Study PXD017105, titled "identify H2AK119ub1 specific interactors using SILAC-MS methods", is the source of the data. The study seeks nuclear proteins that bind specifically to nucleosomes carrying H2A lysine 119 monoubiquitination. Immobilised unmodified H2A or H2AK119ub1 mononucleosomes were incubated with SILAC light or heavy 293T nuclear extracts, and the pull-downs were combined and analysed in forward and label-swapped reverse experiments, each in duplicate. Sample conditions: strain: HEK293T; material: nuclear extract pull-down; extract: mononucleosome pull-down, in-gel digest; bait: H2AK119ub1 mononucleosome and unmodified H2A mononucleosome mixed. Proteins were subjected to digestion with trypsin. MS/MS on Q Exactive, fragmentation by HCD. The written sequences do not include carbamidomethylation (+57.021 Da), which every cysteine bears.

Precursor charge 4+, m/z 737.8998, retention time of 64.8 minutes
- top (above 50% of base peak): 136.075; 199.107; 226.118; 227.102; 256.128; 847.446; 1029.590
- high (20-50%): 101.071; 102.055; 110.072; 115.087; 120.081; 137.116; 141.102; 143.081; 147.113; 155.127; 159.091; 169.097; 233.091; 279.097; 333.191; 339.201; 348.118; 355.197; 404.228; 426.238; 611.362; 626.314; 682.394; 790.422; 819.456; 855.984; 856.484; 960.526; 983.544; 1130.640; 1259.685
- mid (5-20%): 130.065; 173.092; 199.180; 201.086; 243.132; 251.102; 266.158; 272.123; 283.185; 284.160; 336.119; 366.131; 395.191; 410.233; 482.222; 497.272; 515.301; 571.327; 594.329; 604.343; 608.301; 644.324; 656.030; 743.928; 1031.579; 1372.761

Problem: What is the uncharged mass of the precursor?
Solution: Using (m/z − 1.00728) × 4, the mass is 2947.570 Da.

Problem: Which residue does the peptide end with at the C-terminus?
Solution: K (lysine).

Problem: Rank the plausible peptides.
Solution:
1) AAESLTAIPEPASPQLLETPIHASQIQK(+8) (0.99)

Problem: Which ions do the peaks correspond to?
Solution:
155.127 y(1)
283.185 y(2)
611.362 y(5)
682.394 y(6)
819.456 y(7)
410.233 y(7)^2
1029.590 y(9)
515.301 y(9)^2
1130.640 y(10)
1259.685 y(11)
1372.761 y(12)
855.984 y(15)^2
983.544 y(18)^2
656.030 y(18)^3
143.081 b(2)
272.123 b(3)
644.324 b(7)
137.116 y(1)-H2O
266.158 y(2)-NH3
594.329 y(5)-NH3
333.191 y(6)-NH3^2
626.314 b(7)-H2O
115.087 a(2)
256.128 PAS internal
339.201 PQL internal
395.191 PEPA internal
426.238 SPQL internal
482.222 PEPAS internal
101.071 imm Q
102.055 imm E
110.072 imm H
856.484 y(15)^2+i

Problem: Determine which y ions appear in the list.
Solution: y1, y2, y5, y6, y7, y9, y10, y11, y12, y15 and y18.

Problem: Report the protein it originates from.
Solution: Mediator of DNA damage checkpoint protein 1 (MDC1, Q14676), residues 1763 to 1790.

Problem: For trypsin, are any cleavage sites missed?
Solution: No.